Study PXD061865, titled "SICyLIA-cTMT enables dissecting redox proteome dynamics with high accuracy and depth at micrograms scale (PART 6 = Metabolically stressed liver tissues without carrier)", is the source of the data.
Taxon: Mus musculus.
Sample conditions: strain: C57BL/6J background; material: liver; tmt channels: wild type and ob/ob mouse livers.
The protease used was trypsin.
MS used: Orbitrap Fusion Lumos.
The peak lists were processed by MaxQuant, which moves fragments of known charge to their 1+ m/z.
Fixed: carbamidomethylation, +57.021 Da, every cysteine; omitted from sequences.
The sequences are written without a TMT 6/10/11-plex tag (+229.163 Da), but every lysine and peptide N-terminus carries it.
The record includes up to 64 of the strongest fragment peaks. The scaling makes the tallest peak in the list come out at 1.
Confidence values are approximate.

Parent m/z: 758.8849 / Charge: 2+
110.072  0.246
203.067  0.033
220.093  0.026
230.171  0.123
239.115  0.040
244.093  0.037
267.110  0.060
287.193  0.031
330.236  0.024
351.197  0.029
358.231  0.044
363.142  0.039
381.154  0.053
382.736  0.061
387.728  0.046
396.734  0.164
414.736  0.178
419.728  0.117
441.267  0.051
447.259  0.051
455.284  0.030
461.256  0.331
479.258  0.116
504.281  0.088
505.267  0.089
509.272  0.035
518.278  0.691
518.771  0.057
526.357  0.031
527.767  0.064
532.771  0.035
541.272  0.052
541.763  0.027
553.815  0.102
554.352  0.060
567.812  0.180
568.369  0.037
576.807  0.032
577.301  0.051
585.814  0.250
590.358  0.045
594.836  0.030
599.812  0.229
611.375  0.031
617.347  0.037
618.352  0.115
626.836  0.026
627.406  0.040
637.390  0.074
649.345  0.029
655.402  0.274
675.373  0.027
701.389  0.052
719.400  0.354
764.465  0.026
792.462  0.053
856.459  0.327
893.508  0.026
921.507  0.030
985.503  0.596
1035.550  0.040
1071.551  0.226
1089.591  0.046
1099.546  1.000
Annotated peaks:
110.072,imm. H
203.067,y2-17
220.093,y2
230.171,cleaved tag
239.115,internal TH
244.093,internal EN
267.110,internal HE
287.193,b1
330.236,a2
358.231,b2
363.142,internal HEN-18
381.154,internal HEN
419.728,b6-18^2+
441.267,b3-64
505.267,b3
541.272,b8-18^2+
541.763,b8-17^2+
554.352,b4-64
590.358,a4
599.812,b9^2+
618.352,b4
649.345,b10^2+
655.402,b5-64
701.389,b5-18
719.400,b5
792.462,b6-64
856.459,b6
921.507,b7-64
985.503,b7
1035.550,b8-64
1071.551,a8
1099.546,b8
Possible identities:
#1 GAM(ox)LTHENVVSN, 0.99
Modifications: oxidation on M3
Elemental formula: C60[13C]4H106N17[15N]O22S
Calculated mass: 1515.7554 Da
Explained intensity: 60%
Cleavages seen: 10 of 11
Protein match: Long-chain-fatty-acid--CoA ligase 5 (Acsl5, Q8JZR0)
Species: Mus musculus
Precursor neutral mass: 1515.755 Da
Specificity: one end was not made by the enzyme
Order not shown by the fragments: S11-N12